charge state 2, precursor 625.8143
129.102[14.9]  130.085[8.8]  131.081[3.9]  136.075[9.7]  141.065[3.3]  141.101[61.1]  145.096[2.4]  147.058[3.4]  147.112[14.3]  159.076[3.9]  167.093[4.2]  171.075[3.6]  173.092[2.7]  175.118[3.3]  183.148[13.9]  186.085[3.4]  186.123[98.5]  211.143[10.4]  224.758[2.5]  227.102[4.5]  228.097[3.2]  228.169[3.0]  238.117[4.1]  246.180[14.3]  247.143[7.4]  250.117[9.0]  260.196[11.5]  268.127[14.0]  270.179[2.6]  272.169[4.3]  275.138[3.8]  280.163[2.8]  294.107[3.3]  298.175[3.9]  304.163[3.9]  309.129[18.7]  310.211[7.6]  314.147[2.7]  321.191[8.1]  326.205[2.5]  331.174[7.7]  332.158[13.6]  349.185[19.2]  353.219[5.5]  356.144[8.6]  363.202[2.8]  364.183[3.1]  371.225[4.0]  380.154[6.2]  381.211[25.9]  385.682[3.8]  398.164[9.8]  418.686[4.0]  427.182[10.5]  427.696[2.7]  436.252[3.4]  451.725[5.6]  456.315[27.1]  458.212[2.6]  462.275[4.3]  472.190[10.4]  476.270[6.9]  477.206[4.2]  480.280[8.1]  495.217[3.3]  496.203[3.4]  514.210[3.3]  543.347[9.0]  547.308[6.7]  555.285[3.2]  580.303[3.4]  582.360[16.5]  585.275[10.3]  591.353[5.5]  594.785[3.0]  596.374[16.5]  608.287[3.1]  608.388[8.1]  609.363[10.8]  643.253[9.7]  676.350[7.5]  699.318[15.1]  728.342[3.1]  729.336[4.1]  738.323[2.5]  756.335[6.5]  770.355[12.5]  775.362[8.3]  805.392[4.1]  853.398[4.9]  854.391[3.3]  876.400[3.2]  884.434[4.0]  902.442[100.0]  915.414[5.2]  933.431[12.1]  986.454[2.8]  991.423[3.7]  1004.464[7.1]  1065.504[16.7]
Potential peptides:
* [Carbamidomethyl]-KYPEEASELK 80%
* K[Carbamidomethyl]YPEEASELK 10%
Observed mass: 1249.614 Da
Fragment annotation under the best match:
m/z 129.102: y1-H2O
m/z 130.085: y1-NH3
m/z 136.075: immonium Y
m/z 147.112: y1
m/z 186.123: b1
m/z 260.196: y2
m/z 321.191: a2
m/z 331.174: b2-H2O
m/z 332.158: b2-NH3
m/z 349.185: b2
m/z 356.144: internal-PEE
m/z 371.225: y3-H2O
m/z 427.182: internal-PEEA
m/z 451.725: y8^2
m/z 476.270: y4
m/z 514.210: internal-PEEAS
m/z 547.308: y5
m/z 643.253: internal-PEEASE
m/z 676.350: y6
m/z 775.362: b6
m/z 805.392: y7
m/z 884.434: y8-H2O
m/z 902.442: y8
m/z 991.423: b8
m/z 1065.504: y9

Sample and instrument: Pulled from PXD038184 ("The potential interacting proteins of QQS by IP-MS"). The material is from Arabidopsis thaliana. Recorded for this sample: material: anthers; time: flower stage 12-15; extract: immunoprecipitate. The enzyme used for digestion was trypsin. The spectra come from LTQ, and fragmentation was by HCD.